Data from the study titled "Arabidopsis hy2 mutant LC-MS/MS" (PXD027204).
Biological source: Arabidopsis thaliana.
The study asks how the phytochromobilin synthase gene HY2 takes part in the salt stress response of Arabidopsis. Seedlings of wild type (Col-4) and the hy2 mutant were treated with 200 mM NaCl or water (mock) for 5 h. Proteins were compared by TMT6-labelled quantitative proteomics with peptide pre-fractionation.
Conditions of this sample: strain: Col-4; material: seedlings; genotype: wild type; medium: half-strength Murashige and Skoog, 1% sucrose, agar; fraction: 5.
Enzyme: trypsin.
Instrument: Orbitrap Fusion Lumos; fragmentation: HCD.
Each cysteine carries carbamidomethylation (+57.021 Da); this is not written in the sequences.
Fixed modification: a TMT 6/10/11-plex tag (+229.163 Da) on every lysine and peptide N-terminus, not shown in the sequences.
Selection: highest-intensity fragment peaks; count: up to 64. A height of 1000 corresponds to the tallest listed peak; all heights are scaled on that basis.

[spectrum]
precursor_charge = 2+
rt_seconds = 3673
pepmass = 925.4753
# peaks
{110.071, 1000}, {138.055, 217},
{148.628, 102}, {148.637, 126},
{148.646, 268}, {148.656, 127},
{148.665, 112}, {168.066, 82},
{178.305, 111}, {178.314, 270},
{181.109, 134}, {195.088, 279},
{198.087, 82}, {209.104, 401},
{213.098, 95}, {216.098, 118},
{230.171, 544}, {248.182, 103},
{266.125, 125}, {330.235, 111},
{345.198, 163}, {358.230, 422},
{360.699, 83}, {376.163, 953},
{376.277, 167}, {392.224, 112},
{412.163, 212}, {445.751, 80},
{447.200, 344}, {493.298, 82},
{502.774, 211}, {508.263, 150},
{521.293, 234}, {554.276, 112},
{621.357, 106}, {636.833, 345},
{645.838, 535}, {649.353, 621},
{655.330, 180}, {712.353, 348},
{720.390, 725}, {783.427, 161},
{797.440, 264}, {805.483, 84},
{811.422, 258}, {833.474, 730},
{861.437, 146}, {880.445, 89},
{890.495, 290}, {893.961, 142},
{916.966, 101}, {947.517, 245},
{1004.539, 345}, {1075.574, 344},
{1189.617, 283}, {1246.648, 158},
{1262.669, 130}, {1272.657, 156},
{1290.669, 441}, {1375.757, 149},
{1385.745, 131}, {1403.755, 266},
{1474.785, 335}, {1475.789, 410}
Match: QYQALGGGANTIAHGY 0.99
Modified residues: only the fixed ones; Elemental formula: C79[13C]4H125N22[15N]O25; Precursor error: +2.1 ppm; Matched intensity: 66%; Precursor neutral mass: 1848.936 Da; Peptide ends: one end was not made by the enzyme
What each peak is:
mz,ion
110.071,imm. H
376.163,y3
833.474,b5
720.390,b4
649.353,b3
230.171,tag ion
1290.669,b11
358.230,b1
1475.789,b13 13C
209.104,internal-AH
1004.539,b8
447.200,y4
1075.574,b9
1474.785,b13
890.495,b6
1189.617,b10
195.088,internal-HG
1403.755,b12
947.517,b7
521.293,b2
1272.657,b11-H2O
1375.757,a12
181.109,internal-AH-CO
1385.745,b12-H2O
1262.669,a11
266.125,internal-AHG
216.098,internal-NT
330.235,a1
621.357,a3
916.966,precursor-NH3^2
805.483,a5
493.298,a2
198.087,internal-NT-H2O